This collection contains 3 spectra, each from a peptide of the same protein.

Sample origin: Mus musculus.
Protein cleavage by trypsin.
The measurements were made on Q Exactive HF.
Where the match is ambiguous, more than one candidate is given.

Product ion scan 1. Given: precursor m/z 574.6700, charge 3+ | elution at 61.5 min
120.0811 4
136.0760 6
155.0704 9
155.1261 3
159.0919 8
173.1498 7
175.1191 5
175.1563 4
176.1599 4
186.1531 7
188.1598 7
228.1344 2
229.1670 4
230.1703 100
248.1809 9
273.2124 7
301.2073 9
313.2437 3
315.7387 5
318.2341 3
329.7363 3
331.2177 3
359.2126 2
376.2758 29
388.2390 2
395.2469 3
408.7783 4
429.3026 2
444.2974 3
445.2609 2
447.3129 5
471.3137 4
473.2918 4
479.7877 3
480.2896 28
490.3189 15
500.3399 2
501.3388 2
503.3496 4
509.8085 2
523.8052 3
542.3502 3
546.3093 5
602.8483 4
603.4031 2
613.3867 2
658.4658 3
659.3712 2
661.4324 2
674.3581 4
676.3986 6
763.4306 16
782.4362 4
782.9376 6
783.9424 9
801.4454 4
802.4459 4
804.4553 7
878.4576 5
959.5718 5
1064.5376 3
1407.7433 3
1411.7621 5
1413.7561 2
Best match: [+229.1629]-AK[+229.1629]WDSWNK[+229.1629]
ID confidence: 0.99
Alternatives: none in contention
Fragment matches: {"intact tag": 230.1703, "y1": 376.2758, "b4^2": 480.2896, "y4": 763.4306, "y2": 490.3189, "b1": 301.2073, "W immonium": 159.0919, "a1": 273.2124, "y3": 676.3986, "y5": 878.4576, "b4": 959.5718, "y2-NH3": 473.2918, "y6": 1064.5376, "b2": 658.4658, "b2^2": 329.7363, "b5^2": 523.8052, "y3-NH3": 659.3712}

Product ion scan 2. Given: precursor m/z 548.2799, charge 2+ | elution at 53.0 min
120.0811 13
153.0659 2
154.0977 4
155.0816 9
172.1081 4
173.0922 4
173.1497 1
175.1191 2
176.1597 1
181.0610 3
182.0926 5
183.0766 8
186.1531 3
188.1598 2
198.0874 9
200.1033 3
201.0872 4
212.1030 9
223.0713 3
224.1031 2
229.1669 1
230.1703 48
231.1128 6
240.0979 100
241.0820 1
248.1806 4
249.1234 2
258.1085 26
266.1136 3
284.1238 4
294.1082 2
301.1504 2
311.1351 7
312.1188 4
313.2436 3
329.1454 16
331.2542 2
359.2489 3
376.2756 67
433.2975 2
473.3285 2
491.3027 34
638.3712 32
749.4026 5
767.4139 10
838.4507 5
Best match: [+42.0106]-SQAEFDK[+229.1629]
ID confidence: 0.99
Alternatives: none in contention
Fragment matches: {"b2-H2O": 240.0979, "y1": 376.2756, "intact tag": 230.1703, "y2": 491.3027, "y3": 638.3712, "b2": 258.1085, "b3": 329.1454, "F immonium": 120.0811, "y4": 767.4139, "int(AE-H2O)": 183.0766, "b3-H2O": 311.1351, "y4-H2O": 749.4026, "y5": 838.4507, "int(AE)": 201.0872, "int(QA-CO)": 172.1081, "b3-NH3": 312.1188, "int(AE-CO)": 173.0922, "int(QA)": 200.1033, "y1-NH3": 359.2489, "a3": 301.1504, "b2-NH3": 241.0820}

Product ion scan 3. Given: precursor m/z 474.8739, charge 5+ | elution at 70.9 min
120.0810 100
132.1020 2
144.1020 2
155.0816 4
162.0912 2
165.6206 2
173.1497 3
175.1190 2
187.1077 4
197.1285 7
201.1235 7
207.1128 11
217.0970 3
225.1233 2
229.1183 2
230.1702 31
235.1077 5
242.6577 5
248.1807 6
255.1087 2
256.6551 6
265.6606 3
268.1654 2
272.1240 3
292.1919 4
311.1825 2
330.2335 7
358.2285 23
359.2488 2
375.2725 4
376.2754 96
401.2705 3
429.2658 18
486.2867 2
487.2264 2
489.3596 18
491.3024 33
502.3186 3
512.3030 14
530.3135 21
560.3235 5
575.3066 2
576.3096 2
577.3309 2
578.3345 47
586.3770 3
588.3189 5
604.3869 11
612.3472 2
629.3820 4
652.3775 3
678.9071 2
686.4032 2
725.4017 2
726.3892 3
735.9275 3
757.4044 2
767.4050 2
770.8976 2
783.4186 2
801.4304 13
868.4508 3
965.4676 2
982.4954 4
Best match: [+229.1629]-QATVGDVNTDRPGLLDLK[+229.1629]
ID confidence: 0.99
Alternatives: none in contention
Fragment matches: {"y1": 376.2754, "intact tag": 230.1702, "b1": 358.2285, "b3": 530.3135, "b2": 429.2658, "y2": 489.3596, "b3-H2O": 512.3030, "b6": 801.4304, "y3": 604.3869, "int(TV)": 201.1235, "a1": 330.2335, "int(PG)": 155.0816, "b4": 629.3820, "int(VGD)": 272.1240, "a2": 401.2705, "a3": 502.3186, "y11^2": 735.9275, "y3-H2O": 586.3770, "int(NTDR)": 487.2264, "b5": 686.4032, "b13^2": 770.8976, "y10^2": 678.9071, "int(LD)": 229.1183, "b6-H2O": 783.4186, "int(PGL)": 268.1654, "int(RPG)": 311.1825, "y1-NH3": 359.2488}

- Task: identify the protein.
  Acyl-CoA-binding protein (Dbi, P31786).

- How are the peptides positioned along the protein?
  SQAEFDK (2-8), QATVGDVNTDRPGLLDLK (34-51), AKWDSWNK (54-61).

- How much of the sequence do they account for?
  The sequence coverage is 33 of 87 residues, equal to 38%.